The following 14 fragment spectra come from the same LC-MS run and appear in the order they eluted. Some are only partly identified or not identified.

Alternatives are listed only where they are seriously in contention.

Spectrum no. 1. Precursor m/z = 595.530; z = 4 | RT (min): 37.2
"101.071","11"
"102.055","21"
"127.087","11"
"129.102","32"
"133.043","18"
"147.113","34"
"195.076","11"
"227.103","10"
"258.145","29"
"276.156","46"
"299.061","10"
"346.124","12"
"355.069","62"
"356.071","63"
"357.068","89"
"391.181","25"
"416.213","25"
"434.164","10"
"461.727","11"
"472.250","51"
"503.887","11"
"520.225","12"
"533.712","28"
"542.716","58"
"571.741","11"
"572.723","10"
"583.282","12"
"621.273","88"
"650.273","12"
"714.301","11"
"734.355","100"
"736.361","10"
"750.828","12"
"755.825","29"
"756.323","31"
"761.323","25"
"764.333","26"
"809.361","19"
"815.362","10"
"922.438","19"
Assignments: a_1 = 101.071, immonium E = 102.055, y_1-H2O = 129.102, y_1 = 147.113, y_2-H2O = 258.145, y_2 = 276.156, internal TED = 346.124, y_3 = 391.181, y_4 = 520.225, y_5 = 621.273, b_11-NH3++ = 650.273, b_12-NH3++ = 714.301, y_6 = 734.355, b_13-H2O++ = 764.333
Rank 1: QETENEKDRADQTVLTEDEK isolated at M+1
Confidence in the match: good

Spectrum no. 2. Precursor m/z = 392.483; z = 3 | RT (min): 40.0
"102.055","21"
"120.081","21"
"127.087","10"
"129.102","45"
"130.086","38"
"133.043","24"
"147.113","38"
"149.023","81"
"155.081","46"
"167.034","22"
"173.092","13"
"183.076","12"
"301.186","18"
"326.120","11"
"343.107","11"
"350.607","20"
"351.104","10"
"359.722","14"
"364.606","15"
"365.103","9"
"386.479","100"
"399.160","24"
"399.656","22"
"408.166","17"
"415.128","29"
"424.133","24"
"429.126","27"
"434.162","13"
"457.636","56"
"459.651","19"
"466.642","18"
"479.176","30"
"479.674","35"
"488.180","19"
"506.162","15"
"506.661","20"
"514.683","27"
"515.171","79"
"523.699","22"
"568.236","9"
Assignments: a_1 = 102.055, immonium F = 120.081, internal GP-CO = 127.087, y_1-H2O = 129.102, y_1-NH3 = 130.086, immonium C(cam) = 133.043, y_1 = 147.113, internal GP = 155.081, a_2 = 173.092, b_2-H2O = 183.076, y_3 = 301.186, y_6-NH3++ = 326.120, b_3-H2O = 343.107, precursor-H2O+++ = 386.479, y_7-H2O++ = 399.160, y_7-NH3++ = 399.656, y_7++ = 408.166, y_8-H2O++ = 479.176, y_8-H2O++ isotope = 479.674, y_8++ = 488.180, y_9++ = 523.699
Rank 1: EAC[+57.0215]FAEEGPK + a calcium ion in place of two protons (+37.947 Da) (site open)
Confidence in the match: good

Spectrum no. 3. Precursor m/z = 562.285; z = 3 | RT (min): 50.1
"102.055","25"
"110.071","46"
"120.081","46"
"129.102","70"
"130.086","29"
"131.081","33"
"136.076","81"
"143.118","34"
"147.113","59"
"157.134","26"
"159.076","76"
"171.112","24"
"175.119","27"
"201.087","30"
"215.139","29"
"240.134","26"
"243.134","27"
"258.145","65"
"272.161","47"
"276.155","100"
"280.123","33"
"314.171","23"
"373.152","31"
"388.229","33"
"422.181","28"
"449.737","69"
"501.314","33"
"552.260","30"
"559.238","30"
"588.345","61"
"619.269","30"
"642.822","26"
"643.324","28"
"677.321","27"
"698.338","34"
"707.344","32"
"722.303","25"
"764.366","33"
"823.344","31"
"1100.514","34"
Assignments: immonium E = 102.055, immonium H = 110.071, y_1-H2O = 129.102, y_1-NH3 = 130.086, a_2 = 131.081, internal GL-CO = 143.118, y_1 = 147.113, b_2 = 159.076, internal GL = 171.112, internal EA = 201.087, internal LE-CO = 215.139, internal LE = 243.134, y_2-H2O = 258.145, b_3 = 272.161, y_2 = 276.155, internal LEA = 314.171, y_7++ = 449.737, y_11++ = 642.822, y_11++ isotope = 643.324, y_12-H2O++ = 698.338, y_12++ = 707.344, y_9 = 1100.514
Rank 1: TGLEAISN[+0.9840]HKEIDEK
Confidence in the match: good

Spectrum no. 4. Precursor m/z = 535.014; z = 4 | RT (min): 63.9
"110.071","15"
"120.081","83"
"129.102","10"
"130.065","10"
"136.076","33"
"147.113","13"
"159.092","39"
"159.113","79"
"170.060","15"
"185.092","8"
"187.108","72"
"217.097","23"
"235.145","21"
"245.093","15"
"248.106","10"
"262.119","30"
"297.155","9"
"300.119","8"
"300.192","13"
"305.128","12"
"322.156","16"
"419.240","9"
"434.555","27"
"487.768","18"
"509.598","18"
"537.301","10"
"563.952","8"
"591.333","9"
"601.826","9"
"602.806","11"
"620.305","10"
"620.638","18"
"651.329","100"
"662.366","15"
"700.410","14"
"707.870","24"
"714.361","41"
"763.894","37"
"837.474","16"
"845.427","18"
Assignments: immonium H = 110.071, immonium F = 120.081, immonium Y = 136.076, immonium W = 159.092, b_2-NH3 = 245.093, b_2 = 262.119, y_7++ = 419.240, y_8++ = 487.768, y_14+++ = 509.598, y_9++ = 537.301, y_15+++ = 563.952, y_10++ = 601.826, y_6 = 700.410, y_13++ = 714.361, y_14++ = 763.894, y_7 = 837.474, y_15++ = 845.427
Rank 1: FNWYVN[-17.0265]GAEVHHAQTKPR
Confidence in the match: fair

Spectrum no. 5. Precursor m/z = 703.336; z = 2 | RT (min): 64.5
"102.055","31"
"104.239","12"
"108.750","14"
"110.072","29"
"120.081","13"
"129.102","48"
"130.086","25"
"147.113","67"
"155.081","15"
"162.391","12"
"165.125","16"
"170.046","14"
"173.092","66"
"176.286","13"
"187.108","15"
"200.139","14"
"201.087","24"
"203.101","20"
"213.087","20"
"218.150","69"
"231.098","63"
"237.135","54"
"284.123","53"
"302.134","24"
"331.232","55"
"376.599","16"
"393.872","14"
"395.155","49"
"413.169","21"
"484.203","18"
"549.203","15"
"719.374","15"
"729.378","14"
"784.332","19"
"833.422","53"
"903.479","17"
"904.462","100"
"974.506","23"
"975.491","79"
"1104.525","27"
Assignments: a_1 = 102.055, y_1-H2O = 129.102, y_1-NH3 = 130.086, y_1 = 147.113, a_2 = 173.092, y_2-H2O = 200.139, b_2 = 201.087, internal TE-CO = 203.101, internal TE-H2O = 213.087, y_2 = 218.150, internal TE = 231.098, b_3-H2O = 284.123, b_3 = 302.134, y_3 = 331.232, b_4-H2O = 413.169, b_5-H2O = 484.203, y_6 = 719.374, y_7 = 833.422, y_8 = 904.462, y_9 = 975.491, y_10 = 1104.525
Rank 1: EATEAANC[+57.0215]N[+0.9840]LLAK
Confidence in the match: good

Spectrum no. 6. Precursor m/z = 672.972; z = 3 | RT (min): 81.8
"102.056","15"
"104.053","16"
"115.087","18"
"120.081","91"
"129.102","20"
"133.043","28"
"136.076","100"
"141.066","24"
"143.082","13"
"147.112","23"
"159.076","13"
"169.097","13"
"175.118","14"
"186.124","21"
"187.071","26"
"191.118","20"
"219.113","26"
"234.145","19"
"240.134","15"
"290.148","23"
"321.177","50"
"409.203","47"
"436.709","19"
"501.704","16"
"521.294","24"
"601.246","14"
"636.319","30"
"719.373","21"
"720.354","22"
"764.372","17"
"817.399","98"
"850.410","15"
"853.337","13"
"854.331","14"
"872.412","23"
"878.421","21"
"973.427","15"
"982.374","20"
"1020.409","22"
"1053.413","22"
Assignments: immonium E = 102.056, immonium M = 104.053, y_1-H2O = 129.102, immonium C(cam) = 133.043, immonium Y = 136.076, y_1 = 147.112, a_2 = 159.076, b_2 = 187.071, y_2 = 234.145, y_3 = 321.177, y_5 = 521.294, y_6 = 636.319, b_6 = 719.373, y_7 = 764.372, b_7 = 850.410, y_8 = 878.421, y_16++ = 973.427
Rank 1: ADLAK[+57.0215]YMC[+57.0215]ENQDSISSK
Confidence in the match: fair

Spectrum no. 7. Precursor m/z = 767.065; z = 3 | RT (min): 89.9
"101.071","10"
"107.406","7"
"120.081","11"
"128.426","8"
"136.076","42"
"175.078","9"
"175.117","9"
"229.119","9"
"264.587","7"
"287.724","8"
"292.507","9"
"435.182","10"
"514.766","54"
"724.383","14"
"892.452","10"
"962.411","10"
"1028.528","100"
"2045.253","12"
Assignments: -
Rank 1: unknown

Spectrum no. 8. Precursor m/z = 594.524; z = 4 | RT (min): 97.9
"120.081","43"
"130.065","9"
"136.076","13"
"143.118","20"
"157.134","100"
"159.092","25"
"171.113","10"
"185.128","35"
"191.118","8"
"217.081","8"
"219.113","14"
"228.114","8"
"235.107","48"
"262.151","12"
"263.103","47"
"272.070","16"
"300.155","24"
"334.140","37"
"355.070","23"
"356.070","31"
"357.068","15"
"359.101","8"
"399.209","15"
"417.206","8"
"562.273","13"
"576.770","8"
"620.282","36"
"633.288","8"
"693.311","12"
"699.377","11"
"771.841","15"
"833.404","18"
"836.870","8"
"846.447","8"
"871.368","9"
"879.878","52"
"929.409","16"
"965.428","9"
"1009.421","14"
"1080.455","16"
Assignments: immonium F = 120.081, immonium Y = 136.076, internal AV-CO = 143.118, a_2 = 157.134, internal AV = 171.113, b_2 = 185.128, internal FA-CO = 191.118, internal SE = 217.081, internal FA = 219.113, internal DF-CO = 235.107, y_2 = 262.151, internal DF = 263.103, b_3 = 300.155, internal DFA = 334.140, y_3 = 399.209, y_4 = 562.273, y_10++ = 633.288, y_5 = 693.311, y_12++ = 771.841, b_8 = 833.404, y_14-NH3++ = 871.368, y_14++ = 879.878, y_15++ = 929.409, y_8 = 1009.421, y_9 = 1080.455
Rank 1: ALDFAVSEYNK[+57.0215]ASNDMYHSR
Confidence in the match: good

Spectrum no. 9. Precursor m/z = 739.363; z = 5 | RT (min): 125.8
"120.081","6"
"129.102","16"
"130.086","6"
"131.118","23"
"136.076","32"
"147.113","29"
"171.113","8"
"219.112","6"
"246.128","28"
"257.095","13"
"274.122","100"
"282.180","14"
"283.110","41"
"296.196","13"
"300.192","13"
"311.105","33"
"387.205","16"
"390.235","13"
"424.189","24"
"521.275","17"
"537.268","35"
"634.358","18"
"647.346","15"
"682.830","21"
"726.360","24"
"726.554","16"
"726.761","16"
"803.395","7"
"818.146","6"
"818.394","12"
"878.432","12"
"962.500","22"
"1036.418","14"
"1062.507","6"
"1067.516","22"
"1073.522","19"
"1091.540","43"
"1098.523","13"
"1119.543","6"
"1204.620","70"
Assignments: y_1-H2O = 129.102, y_1-NH3 = 130.086, immonium Y = 136.076, y_1 = 147.113, a_2 = 283.110, b_2 = 311.105, b_3 = 424.189, y_9++ = 537.268, y_9 = 1073.522
Rank 1: M[+15.9949]YLGYEYITAIRNLREGTC[+57.0215]PEAPTDEC[+57.0215]KPVK isolated at M+2
Confidence in the match: tentative

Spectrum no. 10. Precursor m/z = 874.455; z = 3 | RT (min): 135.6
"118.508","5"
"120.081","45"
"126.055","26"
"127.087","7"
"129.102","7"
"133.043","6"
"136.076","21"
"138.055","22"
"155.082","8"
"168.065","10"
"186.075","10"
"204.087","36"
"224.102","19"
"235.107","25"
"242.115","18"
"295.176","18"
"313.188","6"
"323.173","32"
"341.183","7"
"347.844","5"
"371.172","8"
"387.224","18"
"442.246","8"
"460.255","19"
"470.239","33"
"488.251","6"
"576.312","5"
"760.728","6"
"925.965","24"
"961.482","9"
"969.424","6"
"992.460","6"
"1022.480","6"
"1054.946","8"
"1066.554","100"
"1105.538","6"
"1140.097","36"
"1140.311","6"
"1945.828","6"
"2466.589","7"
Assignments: immonium F = 120.081, a_2 = 127.087, y_1-H2O = 129.102, immonium C(cam) = 133.043, b_2 = 155.082, b_3-H2O = 224.102, b_3 = 242.115, a_4 = 313.188, b_4-H2O = 323.173, b_4 = 341.183, a_5 = 460.255, b_5-H2O = 470.239, b_5 = 488.251, y_5 = 576.312, y_18++ = 925.965, y_19++ = 961.482, y_21++ = 1066.554, y_22++ = 1140.097
Rank 1: GPSVFPLAPSSRSTSESTAALGC[+57.0215]LVK isolated at M+2
Confidence in the match: good

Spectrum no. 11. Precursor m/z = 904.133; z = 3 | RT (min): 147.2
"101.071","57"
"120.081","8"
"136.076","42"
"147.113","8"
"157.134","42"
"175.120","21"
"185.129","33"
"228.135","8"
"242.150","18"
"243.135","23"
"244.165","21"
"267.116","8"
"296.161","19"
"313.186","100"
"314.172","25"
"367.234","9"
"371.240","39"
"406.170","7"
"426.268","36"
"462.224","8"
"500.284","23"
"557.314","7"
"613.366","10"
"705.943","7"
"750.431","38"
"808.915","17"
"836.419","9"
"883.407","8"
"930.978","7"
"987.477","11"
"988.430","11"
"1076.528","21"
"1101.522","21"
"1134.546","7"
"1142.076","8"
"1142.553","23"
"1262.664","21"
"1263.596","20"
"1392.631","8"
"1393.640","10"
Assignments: immonium Q = 101.071, immonium Y = 136.076, a_2 = 157.134, y_1 = 175.120, b_2 = 185.129, internal NL = 228.135, internal IQ = 242.150, internal LE = 243.135, b_3-NH3 = 296.161, b_3 = 313.186, y_3 = 371.240, internal YQN = 406.170, b_4 = 426.268, y_4 = 500.284, b_5 = 557.314, y_5 = 613.366, y_6 = 750.431, y_14-NH3++ = 808.915, y_16++ = 930.978, y_18++ = 1076.528, y_19++ = 1142.076, y_11 = 1262.664
Rank 1: AIQIMYQNLQQDGLENVHLEPVR isolated at M+2
Confidence in the match: firm

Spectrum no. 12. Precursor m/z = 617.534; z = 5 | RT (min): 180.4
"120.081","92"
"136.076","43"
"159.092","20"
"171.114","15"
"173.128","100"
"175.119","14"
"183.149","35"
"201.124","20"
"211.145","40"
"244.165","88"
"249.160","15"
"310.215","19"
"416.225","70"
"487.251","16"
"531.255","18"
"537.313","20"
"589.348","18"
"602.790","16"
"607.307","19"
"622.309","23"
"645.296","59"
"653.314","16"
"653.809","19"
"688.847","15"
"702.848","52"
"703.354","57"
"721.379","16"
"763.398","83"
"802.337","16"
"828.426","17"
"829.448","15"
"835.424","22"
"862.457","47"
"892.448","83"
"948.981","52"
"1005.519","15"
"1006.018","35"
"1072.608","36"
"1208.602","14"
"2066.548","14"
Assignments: immonium F = 120.081, immonium Y = 136.076, internal SL-CO = 173.128, internal IP-CO = 183.149, internal SL = 201.124, internal IP = 211.145, y_2 = 244.165, internal PLV = 310.215, y_4 = 487.251, b_5 = 589.348, y_6 = 763.398, y_7 = 862.457, b_15++ = 892.448, b_16++ = 948.981, b_17++ = 1005.519, b_17++ isotope = 1006.018, y_9 = 1072.608
Rank 1: FRVVSLDENFHPVNELIPLVYIQDPK isolated at M+2
Confidence in the match: good

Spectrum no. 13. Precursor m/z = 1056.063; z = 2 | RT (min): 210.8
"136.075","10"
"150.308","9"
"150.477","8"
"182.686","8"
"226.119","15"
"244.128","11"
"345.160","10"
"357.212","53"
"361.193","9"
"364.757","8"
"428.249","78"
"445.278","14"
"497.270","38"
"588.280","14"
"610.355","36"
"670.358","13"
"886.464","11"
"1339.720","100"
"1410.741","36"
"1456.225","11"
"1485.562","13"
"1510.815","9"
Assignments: b_2-H2O = 226.119, b_2 = 244.128, internal LAC[+57.0215] = 345.160, b_3 = 357.212, y_2 = 361.193, b_4 = 428.249, b_5 = 588.280, y_11++ = 670.358, y_6 = 886.464, y_11 = 1339.720, y_12 = 1410.741
Rank 1: [+43.0058]-VTLAC[+57.0215]LAPLSGVHFQLWR
Confidence in the match: tentative

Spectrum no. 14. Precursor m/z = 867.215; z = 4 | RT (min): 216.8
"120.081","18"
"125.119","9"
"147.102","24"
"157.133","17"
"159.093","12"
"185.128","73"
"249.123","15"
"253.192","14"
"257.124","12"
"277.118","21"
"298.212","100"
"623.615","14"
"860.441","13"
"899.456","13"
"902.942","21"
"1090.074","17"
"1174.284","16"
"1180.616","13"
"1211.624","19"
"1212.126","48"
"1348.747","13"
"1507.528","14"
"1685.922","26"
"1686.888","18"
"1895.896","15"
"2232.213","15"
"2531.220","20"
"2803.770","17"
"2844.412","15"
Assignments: immonium F = 120.081, a_2 = 157.133, immonium W = 159.093, b_2 = 185.128, internal FE-CO = 249.123, internal QQ = 257.124, internal FE = 277.118, b_3 = 298.212, y_14++ = 902.942, y_19++ = 1211.624, y_19++ isotope = 1212.126
Rank 1: ALLIFEVQQPFLFLLWDQQHKFPVFM[+15.9949]GR isolated at M+2
Confidence in the match: tentative

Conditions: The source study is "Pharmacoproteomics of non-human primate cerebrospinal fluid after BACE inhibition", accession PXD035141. The analysed material came from Macaca mulatta. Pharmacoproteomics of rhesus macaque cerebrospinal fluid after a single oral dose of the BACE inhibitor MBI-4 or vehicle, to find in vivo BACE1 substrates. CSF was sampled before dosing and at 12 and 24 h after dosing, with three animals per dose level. CSF (50 µL) digested with LysC and trypsin by FASP, desalted on C18 STAGE tips. 1 µg peptides on EASY-nLC 1000, 50 cm C18 column, 270 min gradient, Q Exactive, top 10 fragmentation, label-free quantification. Proteolytic enzyme: trypsin. The instrument was Q Exactive, and the fragmentation method was HCD.